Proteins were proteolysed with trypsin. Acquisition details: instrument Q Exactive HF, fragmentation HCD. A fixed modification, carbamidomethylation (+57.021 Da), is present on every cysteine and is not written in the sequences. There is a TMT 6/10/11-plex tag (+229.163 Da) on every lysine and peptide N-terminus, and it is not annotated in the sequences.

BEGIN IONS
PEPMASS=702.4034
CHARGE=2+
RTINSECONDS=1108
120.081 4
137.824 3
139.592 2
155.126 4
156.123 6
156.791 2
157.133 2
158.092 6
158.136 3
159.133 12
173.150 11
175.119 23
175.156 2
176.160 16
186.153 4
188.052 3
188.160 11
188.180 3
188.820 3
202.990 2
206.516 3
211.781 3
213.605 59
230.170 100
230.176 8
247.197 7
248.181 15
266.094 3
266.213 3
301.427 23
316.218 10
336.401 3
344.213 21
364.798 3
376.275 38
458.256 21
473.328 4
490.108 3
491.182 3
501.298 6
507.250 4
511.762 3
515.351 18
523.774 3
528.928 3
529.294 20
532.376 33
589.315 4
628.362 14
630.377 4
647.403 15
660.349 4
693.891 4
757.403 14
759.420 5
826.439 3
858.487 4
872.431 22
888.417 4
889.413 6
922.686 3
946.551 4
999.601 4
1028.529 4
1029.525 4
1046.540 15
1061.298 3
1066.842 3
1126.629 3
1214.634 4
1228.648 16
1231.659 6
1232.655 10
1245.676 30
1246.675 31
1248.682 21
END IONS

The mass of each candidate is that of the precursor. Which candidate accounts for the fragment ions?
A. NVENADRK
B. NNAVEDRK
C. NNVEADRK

B - NNAVEDRK. The b and y ion matches total 7 for A, 11 for B and 9 for C.

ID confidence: 99%
Fragment annotation: [(376.275, "y1"), (532.376, "y2"), (647.403, "y3"), (946.551, "y6"), (344.213, "b1"), (458.256, "b2"), (529.294, "b3"), (628.362, "b4"), (757.403, "b5"), (872.431, "b6"), (1028.529, "b7"), (515.351, "y2-NH3"), (630.377, "y3-NH3"), (759.420, "y4-NH3"), (858.487, "y5-NH3"), (316.218, "a1"), (501.298, "a3"), (693.891, "p-NH3^2"), (230.170, "whole tag"), (1029.525, "b7 13C")]